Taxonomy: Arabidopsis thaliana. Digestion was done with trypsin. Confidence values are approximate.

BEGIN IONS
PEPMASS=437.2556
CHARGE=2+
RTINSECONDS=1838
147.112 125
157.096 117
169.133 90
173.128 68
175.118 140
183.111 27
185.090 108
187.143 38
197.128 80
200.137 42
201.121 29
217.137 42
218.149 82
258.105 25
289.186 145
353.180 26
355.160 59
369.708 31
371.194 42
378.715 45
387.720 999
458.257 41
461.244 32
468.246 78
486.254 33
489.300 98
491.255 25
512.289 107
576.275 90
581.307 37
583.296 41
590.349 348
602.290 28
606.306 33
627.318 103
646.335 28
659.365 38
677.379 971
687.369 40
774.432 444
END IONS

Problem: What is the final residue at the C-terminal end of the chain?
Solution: Lysine [K].

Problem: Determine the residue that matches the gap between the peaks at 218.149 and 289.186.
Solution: The gap amounts to 71.037; the matching residue is alanine (A) at residue mass 71.037.

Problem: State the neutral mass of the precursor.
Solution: 872.497 Da = 2 × (m/z − 1.00728).

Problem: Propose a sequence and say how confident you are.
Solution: VPSTSIAAK
How sure: near certain

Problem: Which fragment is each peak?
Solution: 387.72: y8^2, 677.38: y7, 774.43: y8, 590.35: y6, 289.19: y3, 147.11: y1, 157.10: int. PS-28, 185.09: int. PS, 489.30: y5, 169.13: a2, 218.15: y2, 197.13: b2, 378.72: y8-18^2, 200.14: y2-18, 659.37: y7-18, 486.25: int. PSTSI, 201.12: y2-17

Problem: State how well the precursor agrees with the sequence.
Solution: Expected m/z 437.2556; deviation -0.1 ppm.

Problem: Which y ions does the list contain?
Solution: y1, y2, y3, y5, y6, y7 and y8.